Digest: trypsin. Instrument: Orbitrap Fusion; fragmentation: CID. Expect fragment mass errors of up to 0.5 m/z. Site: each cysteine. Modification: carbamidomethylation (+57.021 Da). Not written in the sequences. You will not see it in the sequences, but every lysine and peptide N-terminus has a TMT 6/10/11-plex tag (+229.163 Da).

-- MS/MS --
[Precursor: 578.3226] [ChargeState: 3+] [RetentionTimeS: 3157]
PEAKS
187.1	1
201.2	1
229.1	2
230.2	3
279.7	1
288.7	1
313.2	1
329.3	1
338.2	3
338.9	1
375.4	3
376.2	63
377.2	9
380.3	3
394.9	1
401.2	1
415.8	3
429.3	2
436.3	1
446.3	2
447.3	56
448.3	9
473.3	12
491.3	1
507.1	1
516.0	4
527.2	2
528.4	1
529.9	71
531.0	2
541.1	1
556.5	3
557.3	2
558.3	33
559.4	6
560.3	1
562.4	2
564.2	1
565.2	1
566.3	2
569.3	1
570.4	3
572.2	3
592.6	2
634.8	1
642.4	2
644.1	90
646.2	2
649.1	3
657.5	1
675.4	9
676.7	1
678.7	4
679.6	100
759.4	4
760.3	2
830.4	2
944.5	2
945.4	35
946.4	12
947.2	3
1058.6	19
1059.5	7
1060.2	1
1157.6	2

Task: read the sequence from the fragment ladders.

In neutral form, the 3+ precursor at m/z 578.3226 has a mass of 1731.946 Da.

y-ion series, C-terminus onward, starting at 19.018 (water plus a proton):
y1 376.2: +357.2 = K(+229.16)
y2 447.3: +71.1 = A
y4 675.4: +228.1 = a gap that may be D + L/I, or E + V, or M + P, or N + N (this step gives no order)
Taking the last y ion from MH+ leaves 1057.6 = unidentified residues

b ladder as read from the N-terminus, with a proton (1.007) as the base:
b ion 646.2: +645.2 = unidentified residues
b ion 759.4: +113.2 = L/I
b ion 830.4: +71.0 = A
b ion 945.4: +115.0 = D
b ion 1058.6: +113.2 = L/I
b ion 1157.6: +99.0 = V
Gap from the last b ion to MH+ - H2O: 557.3 = unidentified residues

b 1157.6 plus y 447.3 differs from the neutral mass plus two protons by 129.1 = E

Reading, N- to C-terminus: (645.2 Da)LADLVEAK (unresolved stretches are given as masses). Leu and Ile weigh the same, so both are written L.

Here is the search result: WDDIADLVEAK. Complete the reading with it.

- [+229.1629]-WDD: calculated 645.296, observed 645.2
Its calculated mass is 1731.945 Da, and the precursor gives 1731.946.

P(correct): 0.99
Annotation: 376.2 y1 | 447.3 y2 | 675.4 y4 | 338.2 y4(2+) | 646.2 b3 | 759.4 b4 | 830.4 b5 | 415.8 b5(2+) | 945.4 b6 | 473.3 b6(2+) | 1058.6 b7 | 529.9 b7(2+) | 1157.6 b8 | 644.1 b9(2+) | 679.6 b10(2+) | 429.3 y2-H2O | 558.3 y3-H2O | 570.4 b8-H2O(2+) | 377.2 y1 iso1 | 448.3 y2 iso1 | 559.4 y3-H2O iso1 | 760.3 b4 iso1 | 946.4 b6 iso1 | 1059.5 b7 iso1